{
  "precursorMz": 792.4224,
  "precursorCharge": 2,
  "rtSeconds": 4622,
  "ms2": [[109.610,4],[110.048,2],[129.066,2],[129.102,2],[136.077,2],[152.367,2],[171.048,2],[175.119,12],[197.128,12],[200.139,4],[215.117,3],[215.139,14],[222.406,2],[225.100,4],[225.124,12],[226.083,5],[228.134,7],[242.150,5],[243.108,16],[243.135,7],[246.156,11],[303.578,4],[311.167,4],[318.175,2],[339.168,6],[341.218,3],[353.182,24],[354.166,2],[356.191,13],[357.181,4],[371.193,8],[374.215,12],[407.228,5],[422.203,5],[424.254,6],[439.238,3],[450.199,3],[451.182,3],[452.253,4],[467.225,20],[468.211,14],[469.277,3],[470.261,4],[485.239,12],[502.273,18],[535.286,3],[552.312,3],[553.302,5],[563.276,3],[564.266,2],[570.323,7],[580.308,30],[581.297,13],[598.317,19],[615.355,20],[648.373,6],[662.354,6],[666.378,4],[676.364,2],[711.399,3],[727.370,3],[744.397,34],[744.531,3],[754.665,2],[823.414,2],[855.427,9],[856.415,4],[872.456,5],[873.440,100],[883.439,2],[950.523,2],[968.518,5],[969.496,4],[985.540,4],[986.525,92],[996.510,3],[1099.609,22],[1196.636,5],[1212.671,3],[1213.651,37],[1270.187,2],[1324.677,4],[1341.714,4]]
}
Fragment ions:
- 175.119: y1
- 200.139: internal NL-CO
- 215.139: a2
- 225.124: b2-H2O
- 228.134: internal NL
- 242.150: internal LQ
- 243.108: internal QN
- 243.135: b2
- 246.156: y2
- 341.218: internal NLI
- 353.182: b3-H2O
- 354.166: b3-NH3
- 356.191: internal LQN
- 371.193: b3
- 374.215: y3
- 467.225: b4-H2O
- 468.211: b4-NH3
- 469.277: internal LQNL
- 470.261: internal NLIQ[+0.9840]
- 485.239: b4
- 502.273: y4
- 570.323: a5
- 580.308: b5-H2O
- 581.297: b5-NH3
- 598.317: b5
- 615.355: y5
- 662.354: y11-H2O++
- 711.399: b6
- 727.370: y6-NH3
- 744.397: y6
- 823.414: b7-NH3
- 855.427: y7-H2O
- 856.415: y7-NH3
- 873.440: y7
- 968.518: y8-H2O
- 969.496: b8
- 986.525: y8
- 1099.609: y9
- 1196.636: y10-NH3
- 1213.651: y10
- 1324.677: y11-NH3
- 1341.714: y11
Candidate: ELQNLIQ[+0.9840]ELQQAR [0.99]
Modifications: deamidation on Q7
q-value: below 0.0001
Precursor neutral mass: 1582.830 Da

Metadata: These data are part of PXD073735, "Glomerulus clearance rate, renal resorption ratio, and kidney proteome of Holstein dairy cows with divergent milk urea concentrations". The sample was sourced from Bos taurus. Recorded for this sample: strain: German Holstein; material: kidney cortex and medulla; medium: total mixed ration, 15% crude protein. enzyme=trypsin. These spectra were measured on Q Exactive HF.